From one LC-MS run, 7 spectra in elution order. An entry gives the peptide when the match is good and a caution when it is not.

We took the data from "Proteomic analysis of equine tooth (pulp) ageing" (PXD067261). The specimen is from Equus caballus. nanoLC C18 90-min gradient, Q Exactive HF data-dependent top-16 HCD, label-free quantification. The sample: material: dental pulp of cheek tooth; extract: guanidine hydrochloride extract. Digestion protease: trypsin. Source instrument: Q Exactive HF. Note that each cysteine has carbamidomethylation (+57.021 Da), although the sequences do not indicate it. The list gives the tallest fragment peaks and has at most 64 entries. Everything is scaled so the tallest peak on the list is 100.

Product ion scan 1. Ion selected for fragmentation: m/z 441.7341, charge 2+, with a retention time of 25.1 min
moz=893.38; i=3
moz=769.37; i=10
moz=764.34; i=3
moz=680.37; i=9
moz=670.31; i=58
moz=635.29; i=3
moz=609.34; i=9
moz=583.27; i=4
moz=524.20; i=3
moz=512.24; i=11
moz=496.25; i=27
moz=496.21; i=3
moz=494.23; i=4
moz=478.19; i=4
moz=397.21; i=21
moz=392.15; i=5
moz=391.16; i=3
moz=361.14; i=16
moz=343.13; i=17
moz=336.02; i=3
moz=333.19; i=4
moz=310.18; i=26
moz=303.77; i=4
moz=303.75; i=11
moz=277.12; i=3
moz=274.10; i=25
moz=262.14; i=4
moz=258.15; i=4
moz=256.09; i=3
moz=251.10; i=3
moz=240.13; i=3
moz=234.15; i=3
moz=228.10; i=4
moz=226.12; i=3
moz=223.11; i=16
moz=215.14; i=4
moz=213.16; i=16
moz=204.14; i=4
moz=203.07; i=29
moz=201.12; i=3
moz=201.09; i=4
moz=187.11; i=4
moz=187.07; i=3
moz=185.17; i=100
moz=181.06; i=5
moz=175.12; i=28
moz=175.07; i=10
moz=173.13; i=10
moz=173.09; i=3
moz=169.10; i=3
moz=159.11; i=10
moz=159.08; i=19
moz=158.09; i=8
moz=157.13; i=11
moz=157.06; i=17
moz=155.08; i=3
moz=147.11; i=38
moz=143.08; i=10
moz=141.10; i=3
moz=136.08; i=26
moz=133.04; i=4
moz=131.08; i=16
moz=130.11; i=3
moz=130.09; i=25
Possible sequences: {"LVSADSYK": "secure, 99%"}
What each peak is:
moz=893.38; i=3; label=unknown
moz=769.37; i=10; label=y7+
moz=764.34; i=3; label=unknown
moz=680.37; i=9; label=unknown
moz=670.31; i=58; label=y6+
moz=635.29; i=3; label=unknown
moz=609.34; i=9; label=unknown
moz=583.27; i=4; label=y5+
moz=524.20; i=3; label=unknown
moz=512.24; i=11; label=y4+
moz=496.25; i=27; label=unknown
moz=496.21; i=3; label=unknown
moz=494.23; i=4; label=y4-H2O+
moz=478.19; i=4; label=unknown
moz=397.21; i=21; label=y3+
moz=392.15; i=5; label=unknown
moz=391.16; i=3; label=unknown
moz=361.14; i=16; label=int SADS
moz=343.13; i=17; label=unknown
moz=336.02; i=3; label=unknown
moz=333.19; i=4; label=unknown
moz=310.18; i=26; label=y2+
moz=303.77; i=4; label=unknown
moz=303.75; i=11; label=unknown
moz=277.12; i=3; label=unknown
moz=274.10; i=25; label=int SAD
moz=262.14; i=4; label=unknown
moz=258.15; i=4; label=int VSA
moz=256.09; i=3; label=int SAD-H2O
moz=251.10; i=3; label=int SY
moz=240.13; i=3; label=int VSA-H2O
moz=234.15; i=3; label=unknown
moz=228.10; i=4; label=unknown
moz=226.12; i=3; label=unknown
moz=223.11; i=16; label=int SY-CO
moz=215.14; i=4; label=unknown
moz=213.16; i=16; label=b2+
moz=204.14; i=4; label=unknown
moz=203.07; i=29; label=int DS
moz=201.12; i=3; label=unknown
moz=201.09; i=4; label=unknown
moz=187.11; i=4; label=int VS
moz=187.07; i=3; label=int AD
moz=185.17; i=100; label=a2+
moz=181.06; i=5; label=unknown
moz=175.12; i=28; label=unknown
moz=175.07; i=10; label=int DS-CO
moz=173.13; i=10; label=unknown
moz=173.09; i=3; label=unknown
moz=169.10; i=3; label=int VS-H2O
moz=159.11; i=10; label=int VS-CO
moz=159.08; i=19; label=int SA
moz=158.09; i=8; label=unknown
moz=157.13; i=11; label=unknown
moz=157.06; i=17; label=unknown
moz=155.08; i=3; label=unknown
moz=147.11; i=38; label=y1+
moz=143.08; i=10; label=unknown
moz=141.10; i=3; label=unknown
moz=136.08; i=26; label=immonium Y
moz=133.04; i=4; label=unknown
moz=131.08; i=16; label=int SA-CO
moz=130.11; i=3; label=unknown
moz=130.09; i=25; label=y1-NH3+

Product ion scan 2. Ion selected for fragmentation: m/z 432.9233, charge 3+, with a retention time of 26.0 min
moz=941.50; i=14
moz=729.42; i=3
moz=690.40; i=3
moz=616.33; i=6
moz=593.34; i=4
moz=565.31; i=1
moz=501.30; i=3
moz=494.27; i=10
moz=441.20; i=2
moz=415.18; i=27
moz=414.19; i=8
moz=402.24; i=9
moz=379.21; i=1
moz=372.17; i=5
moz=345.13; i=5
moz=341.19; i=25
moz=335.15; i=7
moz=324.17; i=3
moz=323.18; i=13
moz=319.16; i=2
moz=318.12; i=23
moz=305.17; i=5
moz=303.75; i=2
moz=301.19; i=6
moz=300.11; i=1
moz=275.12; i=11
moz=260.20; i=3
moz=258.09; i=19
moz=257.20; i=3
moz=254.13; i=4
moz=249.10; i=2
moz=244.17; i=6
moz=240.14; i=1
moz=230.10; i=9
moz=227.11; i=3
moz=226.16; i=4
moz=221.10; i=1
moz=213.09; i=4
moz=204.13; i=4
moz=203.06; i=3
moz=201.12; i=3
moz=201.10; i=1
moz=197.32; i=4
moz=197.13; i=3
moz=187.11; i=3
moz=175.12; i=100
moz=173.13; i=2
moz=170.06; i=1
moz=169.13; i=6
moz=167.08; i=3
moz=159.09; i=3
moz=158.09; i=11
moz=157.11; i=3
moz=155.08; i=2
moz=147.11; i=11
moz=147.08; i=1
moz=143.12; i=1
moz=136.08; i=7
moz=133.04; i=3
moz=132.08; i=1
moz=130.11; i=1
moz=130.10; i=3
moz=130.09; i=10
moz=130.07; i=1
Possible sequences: {"VKKPDIDVTGPK": "secure, 99%"}
What each peak is:
moz=941.50; i=14; label=y9+
moz=729.42; i=3; label=y7+
moz=690.40; i=3; label=unknown
moz=616.33; i=6; label=y6+
moz=593.34; i=4; label=unknown
moz=565.31; i=1; label=unknown
moz=501.30; i=3; label=y5+
moz=494.27; i=10; label=unknown
moz=441.20; i=2; label=unknown
moz=415.18; i=27; label=unknown
moz=414.19; i=8; label=unknown
moz=402.24; i=9; label=y4+
moz=379.21; i=1; label=unknown
moz=372.17; i=5; label=unknown
moz=345.13; i=5; label=unknown
moz=341.19; i=25; label=unknown
moz=335.15; i=7; label=unknown
moz=324.17; i=3; label=unknown
moz=323.18; i=13; label=unknown
moz=319.16; i=2; label=unknown
moz=318.12; i=23; label=unknown
moz=305.17; i=5; label=unknown
moz=303.75; i=2; label=unknown
moz=301.19; i=6; label=y3+
moz=300.11; i=1; label=unknown
moz=275.12; i=11; label=unknown
moz=260.20; i=3; label=unknown
moz=258.09; i=19; label=unknown
moz=257.20; i=3; label=unknown
moz=254.13; i=4; label=unknown
moz=249.10; i=2; label=unknown
moz=244.17; i=6; label=y2+
moz=240.14; i=1; label=unknown
moz=230.10; i=9; label=unknown
moz=227.11; i=3; label=unknown
moz=226.16; i=4; label=y2-H2O+
moz=221.10; i=1; label=unknown
moz=213.09; i=4; label=unknown
moz=204.13; i=4; label=unknown
moz=203.06; i=3; label=unknown
moz=201.12; i=3; label=unknown
moz=201.10; i=1; label=unknown
moz=197.32; i=4; label=unknown
moz=197.13; i=3; label=unknown
moz=187.11; i=3; label=unknown
moz=175.12; i=100; label=unknown
moz=173.13; i=2; label=unknown
moz=170.06; i=1; label=unknown
moz=169.13; i=6; label=unknown
moz=167.08; i=3; label=unknown
moz=159.09; i=3; label=unknown
moz=158.09; i=11; label=unknown
moz=157.11; i=3; label=unknown
moz=155.08; i=2; label=unknown
moz=147.11; i=11; label=y1+
moz=147.08; i=1; label=unknown
moz=143.12; i=1; label=unknown
moz=136.08; i=7; label=unknown
moz=133.04; i=3; label=unknown
moz=132.08; i=1; label=unknown
moz=130.11; i=1; label=unknown
moz=130.10; i=3; label=unknown
moz=130.09; i=10; label=y1-NH3+
moz=130.07; i=1; label=unknown

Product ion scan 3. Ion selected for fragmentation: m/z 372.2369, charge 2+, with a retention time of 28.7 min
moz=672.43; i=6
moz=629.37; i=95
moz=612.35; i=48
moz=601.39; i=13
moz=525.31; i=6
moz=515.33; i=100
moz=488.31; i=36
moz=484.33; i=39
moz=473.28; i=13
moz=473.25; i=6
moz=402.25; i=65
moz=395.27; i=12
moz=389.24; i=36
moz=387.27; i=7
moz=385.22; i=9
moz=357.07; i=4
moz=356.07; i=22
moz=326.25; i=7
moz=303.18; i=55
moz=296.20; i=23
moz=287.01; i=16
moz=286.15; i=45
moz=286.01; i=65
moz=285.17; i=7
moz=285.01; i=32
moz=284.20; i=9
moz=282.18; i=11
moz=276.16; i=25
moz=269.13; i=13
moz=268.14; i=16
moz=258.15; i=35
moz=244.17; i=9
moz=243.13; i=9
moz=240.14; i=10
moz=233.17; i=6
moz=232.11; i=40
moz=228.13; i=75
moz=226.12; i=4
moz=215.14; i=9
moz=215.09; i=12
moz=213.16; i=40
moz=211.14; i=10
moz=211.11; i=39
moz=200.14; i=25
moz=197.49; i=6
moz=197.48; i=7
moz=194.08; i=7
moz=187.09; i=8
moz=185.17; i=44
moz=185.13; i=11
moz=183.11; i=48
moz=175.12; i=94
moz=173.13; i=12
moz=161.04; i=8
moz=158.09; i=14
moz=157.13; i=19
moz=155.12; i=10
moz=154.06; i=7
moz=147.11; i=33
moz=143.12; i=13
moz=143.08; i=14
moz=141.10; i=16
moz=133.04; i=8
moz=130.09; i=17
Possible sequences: {"AAIVLEK": "favoured, 80%", "AALVLEK": "outside chance, 10%"}
The sequence fits with Ile and with Leu.
What each peak is (top candidate):
moz=672.43; i=6; label=y6+
moz=629.37; i=95; label=unknown
moz=612.35; i=48; label=unknown
moz=601.39; i=13; label=y5+
moz=525.31; i=6; label=unknown
moz=515.33; i=100; label=unknown
moz=488.31; i=36; label=y4+
moz=484.33; i=39; label=unknown
moz=473.28; i=13; label=unknown
moz=473.25; i=6; label=unknown
moz=402.25; i=65; label=unknown
moz=395.27; i=12; label=unknown
moz=389.24; i=36; label=y3+
moz=387.27; i=7; label=unknown
moz=385.22; i=9; label=unknown
moz=357.07; i=4; label=unknown
moz=356.07; i=22; label=unknown
moz=326.25; i=7; label=unknown
moz=303.18; i=55; label=unknown
moz=296.20; i=23; label=unknown
moz=287.01; i=16; label=unknown
moz=286.15; i=45; label=unknown
moz=286.01; i=65; label=unknown
moz=285.17; i=7; label=unknown
moz=285.01; i=32; label=unknown
moz=284.20; i=9; label=unknown
moz=282.18; i=11; label=unknown
moz=276.16; i=25; label=y2+
moz=269.13; i=13; label=unknown
moz=268.14; i=16; label=unknown
moz=258.15; i=35; label=y2-H2O+
moz=244.17; i=9; label=unknown
moz=243.13; i=9; label=unknown
moz=240.14; i=10; label=unknown
moz=233.17; i=6; label=unknown
moz=232.11; i=40; label=unknown
moz=228.13; i=75; label=unknown
moz=226.12; i=4; label=unknown
moz=215.14; i=9; label=unknown
moz=215.09; i=12; label=unknown
moz=213.16; i=40; label=unknown
moz=211.14; i=10; label=unknown
moz=211.11; i=39; label=unknown
moz=200.14; i=25; label=unknown
moz=197.49; i=6; label=unknown
moz=197.48; i=7; label=unknown
moz=194.08; i=7; label=unknown
moz=187.09; i=8; label=unknown
moz=185.17; i=44; label=unknown
moz=185.13; i=11; label=unknown
moz=183.11; i=48; label=unknown
moz=175.12; i=94; label=unknown
moz=173.13; i=12; label=unknown
moz=161.04; i=8; label=unknown
moz=158.09; i=14; label=unknown
moz=157.13; i=19; label=unknown
moz=155.12; i=10; label=unknown
moz=154.06; i=7; label=unknown
moz=147.11; i=33; label=y1+
moz=143.12; i=13; label=unknown
moz=143.08; i=14; label=b2+
moz=141.10; i=16; label=unknown
moz=133.04; i=8; label=unknown
moz=130.09; i=17; label=y1-NH3+

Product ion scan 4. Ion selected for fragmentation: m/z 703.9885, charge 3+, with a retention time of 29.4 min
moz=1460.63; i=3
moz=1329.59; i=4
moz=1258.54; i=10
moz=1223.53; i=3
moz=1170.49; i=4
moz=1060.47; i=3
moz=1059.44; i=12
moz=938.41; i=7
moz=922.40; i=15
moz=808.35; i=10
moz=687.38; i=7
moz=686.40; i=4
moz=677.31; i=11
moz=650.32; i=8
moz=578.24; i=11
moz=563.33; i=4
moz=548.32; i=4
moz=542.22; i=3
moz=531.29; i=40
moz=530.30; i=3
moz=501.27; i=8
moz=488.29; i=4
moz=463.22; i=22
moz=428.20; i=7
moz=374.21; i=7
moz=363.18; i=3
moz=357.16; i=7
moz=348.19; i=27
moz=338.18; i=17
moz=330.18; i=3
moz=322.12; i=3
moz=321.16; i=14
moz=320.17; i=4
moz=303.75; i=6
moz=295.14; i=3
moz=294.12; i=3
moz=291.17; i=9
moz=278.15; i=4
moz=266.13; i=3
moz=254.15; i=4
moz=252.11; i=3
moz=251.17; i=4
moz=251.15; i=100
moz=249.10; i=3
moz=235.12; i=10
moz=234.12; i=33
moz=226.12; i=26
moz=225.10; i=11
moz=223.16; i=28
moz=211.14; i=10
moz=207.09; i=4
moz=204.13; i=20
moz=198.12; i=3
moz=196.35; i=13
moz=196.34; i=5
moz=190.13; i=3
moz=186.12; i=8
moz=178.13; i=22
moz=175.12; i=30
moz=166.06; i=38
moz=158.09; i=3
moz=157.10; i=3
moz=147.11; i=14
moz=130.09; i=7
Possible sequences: {"LHSSPQMAAQHNMVDDGSGK": "secure, 99%"}
What each peak is:
moz=1460.63; i=3; label=y14+
moz=1329.59; i=4; label=y13+
moz=1258.54; i=10; label=y12+
moz=1223.53; i=3; label=unknown
moz=1170.49; i=4; label=y11-NH3+
moz=1060.47; i=3; label=unknown
moz=1059.44; i=12; label=unknown
moz=938.41; i=7; label=unknown
moz=922.40; i=15; label=y9+
moz=808.35; i=10; label=y8+
moz=687.38; i=7; label=unknown
moz=686.40; i=4; label=unknown
moz=677.31; i=11; label=y7+
moz=650.32; i=8; label=b6+
moz=578.24; i=11; label=y6+
moz=563.33; i=4; label=unknown
moz=548.32; i=4; label=unknown
moz=542.22; i=3; label=unknown
moz=531.29; i=40; label=unknown
moz=530.30; i=3; label=unknown
moz=501.27; i=8; label=unknown
moz=488.29; i=4; label=unknown
moz=463.22; i=22; label=y5+
moz=428.20; i=7; label=int PQMA
moz=374.21; i=7; label=unknown
moz=363.18; i=3; label=unknown
moz=357.16; i=7; label=int PQM
moz=348.19; i=27; label=y4+
moz=338.18; i=17; label=b3+
moz=330.18; i=3; label=y4-H2O+
moz=322.12; i=3; label=unknown
moz=321.16; i=14; label=unknown
moz=320.17; i=4; label=b3-H2O+
moz=303.75; i=6; label=unknown
moz=295.14; i=3; label=unknown
moz=294.12; i=3; label=unknown
moz=291.17; i=9; label=y3+
moz=278.15; i=4; label=unknown
moz=266.13; i=3; label=int QH
moz=254.15; i=4; label=unknown
moz=252.11; i=3; label=int HN
moz=251.17; i=4; label=unknown
moz=251.15; i=100; label=b2+
moz=249.10; i=3; label=unknown
moz=235.12; i=10; label=unknown
moz=234.12; i=33; label=unknown
moz=226.12; i=26; label=int PQ
moz=225.10; i=11; label=int HS
moz=223.16; i=28; label=a2+
moz=211.14; i=10; label=unknown
moz=207.09; i=4; label=int HS-H2O
moz=204.13; i=20; label=y2+
moz=198.12; i=3; label=int PQ-CO
moz=196.35; i=13; label=unknown
moz=196.34; i=5; label=unknown
moz=190.13; i=3; label=unknown
moz=186.12; i=8; label=y2-H2O+
moz=178.13; i=22; label=unknown
moz=175.12; i=30; label=unknown
moz=166.06; i=38; label=unknown
moz=158.09; i=3; label=unknown
moz=157.10; i=3; label=unknown
moz=147.11; i=14; label=y1+
moz=130.09; i=7; label=y1-NH3+

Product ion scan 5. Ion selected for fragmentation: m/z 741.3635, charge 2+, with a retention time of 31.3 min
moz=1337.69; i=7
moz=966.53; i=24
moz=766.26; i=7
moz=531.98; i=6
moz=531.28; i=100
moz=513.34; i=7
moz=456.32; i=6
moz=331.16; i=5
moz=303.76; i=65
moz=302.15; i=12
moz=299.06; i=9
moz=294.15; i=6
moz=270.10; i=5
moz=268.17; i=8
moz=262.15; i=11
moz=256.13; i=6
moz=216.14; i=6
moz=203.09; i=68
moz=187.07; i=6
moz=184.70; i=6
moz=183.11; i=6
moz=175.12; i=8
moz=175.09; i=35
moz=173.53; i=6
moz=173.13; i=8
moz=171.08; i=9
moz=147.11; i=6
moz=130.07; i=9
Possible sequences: {"MAVTSSSSSIPSAEK": "probable, 90%"}
What each peak is:
moz=1337.69; i=7; label=unknown
moz=966.53; i=24; label=unknown
moz=766.26; i=7; label=unknown
moz=531.98; i=6; label=unknown
moz=531.28; i=100; label=y5+
moz=513.34; i=7; label=unknown
moz=456.32; i=6; label=unknown
moz=331.16; i=5; label=unknown
moz=303.76; i=65; label=unknown
moz=302.15; i=12; label=b3+
moz=299.06; i=9; label=unknown
moz=294.15; i=6; label=unknown
moz=270.10; i=5; label=unknown
moz=268.17; i=8; label=unknown
moz=262.15; i=11; label=unknown
moz=256.13; i=6; label=int PSA
moz=216.14; i=6; label=unknown
moz=203.09; i=68; label=b2+
moz=187.07; i=6; label=unknown
moz=184.70; i=6; label=unknown
moz=183.11; i=6; label=unknown
moz=175.12; i=8; label=unknown
moz=175.09; i=35; label=a2+
moz=173.53; i=6; label=unknown
moz=173.13; i=8; label=unknown
moz=171.08; i=9; label=unknown
moz=147.11; i=6; label=y1+
moz=130.07; i=9; label=unknown

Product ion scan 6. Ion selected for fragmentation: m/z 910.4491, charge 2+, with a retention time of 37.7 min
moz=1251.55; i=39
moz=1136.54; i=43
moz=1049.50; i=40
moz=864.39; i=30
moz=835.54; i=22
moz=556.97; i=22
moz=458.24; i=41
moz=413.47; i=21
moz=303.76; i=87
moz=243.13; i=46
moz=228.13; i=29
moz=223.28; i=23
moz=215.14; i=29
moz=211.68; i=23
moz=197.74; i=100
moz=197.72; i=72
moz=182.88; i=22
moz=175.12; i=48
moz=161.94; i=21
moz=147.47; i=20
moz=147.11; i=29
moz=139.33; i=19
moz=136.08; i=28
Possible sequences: {"LELNVDSGKEYNPGER": "probable, 90%"}
What each peak is:
moz=1251.55; i=39; label=unknown
moz=1136.54; i=43; label=y10+
moz=1049.50; i=40; label=y9+
moz=864.39; i=30; label=y7+
moz=835.54; i=22; label=unknown
moz=556.97; i=22; label=unknown
moz=458.24; i=41; label=y4+
moz=413.47; i=21; label=unknown
moz=303.76; i=87; label=unknown
moz=243.13; i=46; label=b2+
moz=228.13; i=29; label=int LN
moz=223.28; i=23; label=unknown
moz=215.14; i=29; label=a2+
moz=211.68; i=23; label=unknown
moz=197.74; i=100; label=unknown
moz=197.72; i=72; label=unknown
moz=182.88; i=22; label=unknown
moz=175.12; i=48; label=y1+
moz=161.94; i=21; label=unknown
moz=147.47; i=20; label=unknown
moz=147.11; i=29; label=unknown
moz=139.33; i=19; label=unknown
moz=136.08; i=28; label=immonium Y

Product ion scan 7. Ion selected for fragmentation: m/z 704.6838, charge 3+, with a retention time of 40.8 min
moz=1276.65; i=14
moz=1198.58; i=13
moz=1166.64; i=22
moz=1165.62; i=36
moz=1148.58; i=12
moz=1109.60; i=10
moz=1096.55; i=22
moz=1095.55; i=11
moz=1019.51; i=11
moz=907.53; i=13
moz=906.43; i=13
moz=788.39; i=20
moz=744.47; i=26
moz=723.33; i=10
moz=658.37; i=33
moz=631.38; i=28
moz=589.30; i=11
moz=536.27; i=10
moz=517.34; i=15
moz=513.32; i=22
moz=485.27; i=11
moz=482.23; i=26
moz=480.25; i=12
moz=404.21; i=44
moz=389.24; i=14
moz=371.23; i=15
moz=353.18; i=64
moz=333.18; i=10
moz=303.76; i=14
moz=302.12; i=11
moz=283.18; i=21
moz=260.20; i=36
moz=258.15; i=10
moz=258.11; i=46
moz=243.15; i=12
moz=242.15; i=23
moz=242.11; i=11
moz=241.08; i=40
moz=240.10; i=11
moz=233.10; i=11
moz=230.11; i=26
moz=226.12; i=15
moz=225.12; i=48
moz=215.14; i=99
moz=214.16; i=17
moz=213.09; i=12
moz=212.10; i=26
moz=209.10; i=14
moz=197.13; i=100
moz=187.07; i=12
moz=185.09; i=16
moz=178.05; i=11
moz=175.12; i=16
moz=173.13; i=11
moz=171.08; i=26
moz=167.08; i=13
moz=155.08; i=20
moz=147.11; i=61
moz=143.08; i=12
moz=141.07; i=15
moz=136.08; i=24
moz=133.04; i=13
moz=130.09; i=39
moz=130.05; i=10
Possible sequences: {"ELQEMSTQGSNYINKEIK": "probable, 85%"}
What each peak is:
moz=1276.65; i=14; label=y11-NH3+
moz=1198.58; i=13; label=unknown
moz=1166.64; i=22; label=unknown
moz=1165.62; i=36; label=y10+
moz=1148.58; i=12; label=unknown
moz=1109.60; i=10; label=unknown
moz=1096.55; i=22; label=unknown
moz=1095.55; i=11; label=unknown
moz=1019.51; i=11; label=unknown
moz=907.53; i=13; label=y7+
moz=906.43; i=13; label=unknown
moz=788.39; i=20; label=unknown
moz=744.47; i=26; label=y6+
moz=723.33; i=10; label=unknown
moz=658.37; i=33; label=unknown
moz=631.38; i=28; label=y5+
moz=589.30; i=11; label=unknown
moz=536.27; i=10; label=unknown
moz=517.34; i=15; label=y4+
moz=513.32; i=22; label=unknown
moz=485.27; i=11; label=int INKE
moz=482.23; i=26; label=b4-H2O+
moz=480.25; i=12; label=unknown
moz=404.21; i=44; label=unknown
moz=389.24; i=14; label=y3+
moz=371.23; i=15; label=y3-H2O+
moz=353.18; i=64; label=b3-H2O+
moz=333.18; i=10; label=unknown
moz=303.76; i=14; label=unknown
moz=302.12; i=11; label=unknown
moz=283.18; i=21; label=unknown
moz=260.20; i=36; label=y2+
moz=258.15; i=10; label=unknown
moz=258.11; i=46; label=unknown
moz=243.15; i=12; label=unknown
moz=242.15; i=23; label=unknown
moz=242.11; i=11; label=unknown
moz=241.08; i=40; label=unknown
moz=240.10; i=11; label=unknown
moz=233.10; i=11; label=unknown
moz=230.11; i=26; label=unknown
moz=226.12; i=15; label=unknown
moz=225.12; i=48; label=b2-H2O+
moz=215.14; i=99; label=a2+
moz=214.16; i=17; label=unknown
moz=213.09; i=12; label=unknown
moz=212.10; i=26; label=unknown
moz=209.10; i=14; label=unknown
moz=197.13; i=100; label=unknown
moz=187.07; i=12; label=unknown
moz=185.09; i=16; label=unknown
moz=178.05; i=11; label=unknown
moz=175.12; i=16; label=unknown
moz=173.13; i=11; label=unknown
moz=171.08; i=26; label=unknown
moz=167.08; i=13; label=unknown
moz=155.08; i=20; label=unknown
moz=147.11; i=61; label=y1+
moz=143.08; i=12; label=unknown
moz=141.07; i=15; label=unknown
moz=136.08; i=24; label=immonium Y
moz=133.04; i=13; label=unknown
moz=130.09; i=39; label=y1-NH3+
moz=130.05; i=10; label=unknown